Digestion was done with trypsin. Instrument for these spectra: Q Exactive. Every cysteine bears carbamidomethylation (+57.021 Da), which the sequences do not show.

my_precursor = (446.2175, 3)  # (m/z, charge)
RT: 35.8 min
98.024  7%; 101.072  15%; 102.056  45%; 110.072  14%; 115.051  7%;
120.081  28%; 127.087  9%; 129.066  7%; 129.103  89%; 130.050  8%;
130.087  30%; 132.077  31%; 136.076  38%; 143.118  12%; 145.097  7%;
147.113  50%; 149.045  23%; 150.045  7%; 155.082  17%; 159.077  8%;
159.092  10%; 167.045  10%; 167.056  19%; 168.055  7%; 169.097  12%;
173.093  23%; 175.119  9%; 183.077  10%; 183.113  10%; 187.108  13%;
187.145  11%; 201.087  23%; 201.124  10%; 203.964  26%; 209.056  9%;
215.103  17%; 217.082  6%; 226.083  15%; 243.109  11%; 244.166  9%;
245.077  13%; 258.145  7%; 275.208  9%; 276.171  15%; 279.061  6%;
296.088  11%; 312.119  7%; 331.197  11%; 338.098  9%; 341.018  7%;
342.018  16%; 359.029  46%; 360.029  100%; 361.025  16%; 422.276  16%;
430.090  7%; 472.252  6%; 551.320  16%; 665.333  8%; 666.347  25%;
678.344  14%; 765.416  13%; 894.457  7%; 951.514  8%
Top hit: NQEAEVDEFKK
Posterior probability: 0.99
Other candidates: none
Modifications: none
Monoisotopic mass: 1335.6307 Da
Intensity explained: 33%
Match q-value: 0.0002
Precursor neutral mass: 1335.631 Da
Peak annotations: {"147.113": "y1", "275.208": "y2", "422.276": "y3", "551.320": "y4", "666.347": "y5", "765.416": "y6", "894.457": "y7", "243.109": "b2", "129.103": "y1-H2O", "130.087": "y1-NH3", "226.083": "b2-NH3", "101.072": "immonium Q", "102.056": "immonium E", "120.081": "immonium F"}